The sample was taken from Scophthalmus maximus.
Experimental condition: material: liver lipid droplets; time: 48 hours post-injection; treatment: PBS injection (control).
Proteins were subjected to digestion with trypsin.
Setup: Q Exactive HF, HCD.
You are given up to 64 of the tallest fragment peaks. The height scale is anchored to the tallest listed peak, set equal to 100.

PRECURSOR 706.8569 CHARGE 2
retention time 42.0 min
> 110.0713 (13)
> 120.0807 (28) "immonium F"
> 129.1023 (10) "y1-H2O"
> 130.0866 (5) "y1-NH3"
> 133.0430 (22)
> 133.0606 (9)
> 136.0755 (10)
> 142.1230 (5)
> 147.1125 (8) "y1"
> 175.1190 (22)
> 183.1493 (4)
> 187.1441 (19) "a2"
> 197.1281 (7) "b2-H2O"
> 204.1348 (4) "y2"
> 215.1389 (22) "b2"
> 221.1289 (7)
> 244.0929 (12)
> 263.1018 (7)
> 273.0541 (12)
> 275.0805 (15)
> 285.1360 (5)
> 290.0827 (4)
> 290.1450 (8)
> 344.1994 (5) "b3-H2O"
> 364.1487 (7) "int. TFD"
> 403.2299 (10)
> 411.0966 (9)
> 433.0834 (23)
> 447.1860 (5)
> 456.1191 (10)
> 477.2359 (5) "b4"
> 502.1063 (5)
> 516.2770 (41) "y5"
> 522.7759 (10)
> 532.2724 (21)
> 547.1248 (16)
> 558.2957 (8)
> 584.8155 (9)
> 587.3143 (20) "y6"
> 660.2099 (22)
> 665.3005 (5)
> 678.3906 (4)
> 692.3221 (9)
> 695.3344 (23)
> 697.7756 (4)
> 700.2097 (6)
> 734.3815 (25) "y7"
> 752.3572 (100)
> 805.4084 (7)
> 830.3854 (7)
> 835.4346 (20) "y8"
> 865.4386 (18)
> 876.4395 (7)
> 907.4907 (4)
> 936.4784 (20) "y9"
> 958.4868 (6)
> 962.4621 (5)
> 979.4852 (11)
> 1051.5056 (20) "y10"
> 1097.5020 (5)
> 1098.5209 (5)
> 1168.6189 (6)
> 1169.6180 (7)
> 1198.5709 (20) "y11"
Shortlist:
#1 LTFDTTFAPNTGK - 99%
Mods: none | Monoisotopic mass: 1411.6983 Da | Error: +0.6 ppm | Explained intensity: 35% | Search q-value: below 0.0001 | Measured neutral mass: 1411.699 Da | Order not shown by the fragments: L1-T2, P9-T11